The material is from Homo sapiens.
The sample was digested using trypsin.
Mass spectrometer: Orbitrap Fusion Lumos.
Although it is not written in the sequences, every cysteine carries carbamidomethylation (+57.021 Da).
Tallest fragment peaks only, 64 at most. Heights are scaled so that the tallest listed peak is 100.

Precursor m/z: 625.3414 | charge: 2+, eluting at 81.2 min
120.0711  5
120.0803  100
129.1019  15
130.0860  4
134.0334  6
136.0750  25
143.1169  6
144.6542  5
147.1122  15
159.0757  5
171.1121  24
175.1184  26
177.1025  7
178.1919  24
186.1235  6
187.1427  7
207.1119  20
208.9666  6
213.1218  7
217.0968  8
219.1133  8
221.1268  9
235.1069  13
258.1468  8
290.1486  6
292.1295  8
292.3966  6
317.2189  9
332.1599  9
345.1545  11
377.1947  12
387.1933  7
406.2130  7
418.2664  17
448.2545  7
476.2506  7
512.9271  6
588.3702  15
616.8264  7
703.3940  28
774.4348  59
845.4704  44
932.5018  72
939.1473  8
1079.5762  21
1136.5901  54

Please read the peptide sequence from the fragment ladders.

The precursor m/z of 625.3414 at charge 2+ translates to a neutral mass of 1248.668 Da.

The y series goes from the C-terminus, and its starting value is water plus a proton (19.018):
y1 147.1122: +128.0944 = K
y3 317.2189: +170.1067 = maybe A + V, or G + L/I; order not shown
y4 418.2664: +101.0475 = T
y6 588.3702: +170.1038 = maybe A + V, or G + L/I; order not shown
y7 703.3940: +115.0238 = D
y8 774.4348: +71.0408 = A
y9 845.4704: +71.0356 = A
y10 932.5018: +87.0314 = S
y11 1079.5762: +147.0744 = F
y12 1136.5901: +57.0139 = G
End of the y ladder to MH+: 113.09 = L/I

With a proton (1.007) as the starting point, the b ladder from the N-terminus reads:
b2 171.1121: +170.1048 = maybe A + V, or G + L/I; order not shown
b 476.2506: +305.1385 = a stretch that the mass alone does not identify

These singly charged ions give only part of the sequence: LGFSAAD(170.1038 Da)T(170.1067 Da)K. L is written for L/I.

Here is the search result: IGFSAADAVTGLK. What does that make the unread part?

170.1038 = AV (calculated 170.106)
170.1067 = GL (calculated 170.106)
Its calculated mass is 1248.671 Da, and the precursor gives 1248.668.

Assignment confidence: confident
Identified fragments: y1 = 147.1122, y3 = 317.2189, y4 = 418.2664, y6 = 588.3702, y7 = 703.3940, y8 = 774.4348, y9 = 845.4704, y10 = 932.5018, y11 = 1079.5762, y12 = 1136.5901, b2 = 171.1121, b5 = 476.2506, y1-H2O = 129.1019, y1-NH3 = 130.0860, a2 = 143.1169, a5 = 448.2545, parent-NH3++ = 616.8264, internal SA = 159.0757, internal FS-CO = 207.1119, internal FS-H2O = 217.0968, internal FS = 235.1069, internal GFS = 292.1295, imm(F) = 120.0803